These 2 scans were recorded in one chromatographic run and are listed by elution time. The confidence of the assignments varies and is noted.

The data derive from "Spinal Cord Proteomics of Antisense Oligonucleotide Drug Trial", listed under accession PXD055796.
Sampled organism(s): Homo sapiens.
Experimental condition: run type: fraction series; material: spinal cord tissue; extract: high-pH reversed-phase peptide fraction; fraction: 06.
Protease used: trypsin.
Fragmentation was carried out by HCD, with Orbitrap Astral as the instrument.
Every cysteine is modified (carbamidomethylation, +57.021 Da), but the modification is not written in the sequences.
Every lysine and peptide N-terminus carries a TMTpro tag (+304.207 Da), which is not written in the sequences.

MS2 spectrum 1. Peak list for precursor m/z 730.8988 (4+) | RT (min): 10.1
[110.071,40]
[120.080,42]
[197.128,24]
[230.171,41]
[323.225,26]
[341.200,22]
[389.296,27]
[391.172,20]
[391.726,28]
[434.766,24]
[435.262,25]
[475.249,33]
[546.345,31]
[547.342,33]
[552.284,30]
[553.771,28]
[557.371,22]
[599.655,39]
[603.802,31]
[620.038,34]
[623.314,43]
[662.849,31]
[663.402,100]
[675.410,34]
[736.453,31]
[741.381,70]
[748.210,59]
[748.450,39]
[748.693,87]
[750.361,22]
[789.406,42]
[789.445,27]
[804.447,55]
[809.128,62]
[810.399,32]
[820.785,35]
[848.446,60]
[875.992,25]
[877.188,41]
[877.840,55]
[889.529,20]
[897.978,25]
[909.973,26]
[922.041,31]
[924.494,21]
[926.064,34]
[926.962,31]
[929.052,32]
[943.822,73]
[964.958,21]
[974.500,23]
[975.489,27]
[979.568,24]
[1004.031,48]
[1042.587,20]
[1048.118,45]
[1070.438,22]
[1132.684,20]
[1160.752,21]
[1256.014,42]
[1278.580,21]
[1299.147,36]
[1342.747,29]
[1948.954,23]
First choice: none found
Measured neutral mass: 2919.566 Da

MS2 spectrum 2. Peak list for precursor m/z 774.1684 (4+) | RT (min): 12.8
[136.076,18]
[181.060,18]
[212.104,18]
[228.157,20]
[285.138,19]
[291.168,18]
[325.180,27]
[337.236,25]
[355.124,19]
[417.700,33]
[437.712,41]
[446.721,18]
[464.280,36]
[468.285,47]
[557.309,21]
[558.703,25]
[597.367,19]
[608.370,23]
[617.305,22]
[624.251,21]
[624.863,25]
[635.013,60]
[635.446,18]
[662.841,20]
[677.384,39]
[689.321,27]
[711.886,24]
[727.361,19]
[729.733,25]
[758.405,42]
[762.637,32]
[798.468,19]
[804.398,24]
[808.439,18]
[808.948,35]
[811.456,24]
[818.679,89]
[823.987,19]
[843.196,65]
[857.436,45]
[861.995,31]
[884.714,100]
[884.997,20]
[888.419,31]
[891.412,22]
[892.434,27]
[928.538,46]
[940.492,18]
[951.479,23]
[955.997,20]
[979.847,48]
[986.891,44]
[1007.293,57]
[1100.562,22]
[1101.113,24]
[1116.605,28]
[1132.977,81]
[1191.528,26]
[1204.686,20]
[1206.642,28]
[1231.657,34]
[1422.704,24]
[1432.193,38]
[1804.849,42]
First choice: none found
Measured neutral mass: 3092.644 Da